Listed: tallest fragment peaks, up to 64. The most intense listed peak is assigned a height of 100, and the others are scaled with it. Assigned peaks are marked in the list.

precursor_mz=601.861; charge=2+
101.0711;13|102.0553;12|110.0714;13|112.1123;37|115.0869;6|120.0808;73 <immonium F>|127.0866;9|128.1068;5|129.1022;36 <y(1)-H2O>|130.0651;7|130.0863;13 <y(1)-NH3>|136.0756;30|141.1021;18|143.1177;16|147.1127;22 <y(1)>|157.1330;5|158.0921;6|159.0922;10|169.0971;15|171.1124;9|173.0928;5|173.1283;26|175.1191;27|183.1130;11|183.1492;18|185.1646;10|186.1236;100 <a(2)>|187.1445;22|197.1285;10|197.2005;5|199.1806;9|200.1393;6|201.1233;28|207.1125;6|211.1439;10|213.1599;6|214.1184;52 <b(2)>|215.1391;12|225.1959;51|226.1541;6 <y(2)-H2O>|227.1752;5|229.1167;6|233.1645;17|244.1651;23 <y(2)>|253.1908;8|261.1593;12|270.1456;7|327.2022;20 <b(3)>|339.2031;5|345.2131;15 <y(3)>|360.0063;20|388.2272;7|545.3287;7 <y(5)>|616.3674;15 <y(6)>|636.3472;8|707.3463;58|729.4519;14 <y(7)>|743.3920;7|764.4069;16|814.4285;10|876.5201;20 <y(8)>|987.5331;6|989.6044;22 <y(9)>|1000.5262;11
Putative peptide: NVLFLATVTPK (99%)
Chemical formula: C57H95N13O15
Calculated mass: 1201.7071 Da
Share of listed intensity explained: 39%
Bond coverage: 8 of 10

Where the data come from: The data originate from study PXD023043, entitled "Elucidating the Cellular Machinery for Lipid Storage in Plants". Source organism: Nicotiana benthamiana. Sample conditions: material: leaf GFP affinity capture eluate; extract: GFP-Trap pull-down, in-gel trypsin digest. Digestion: trypsin. Instrument of acquisition: Q Exactive.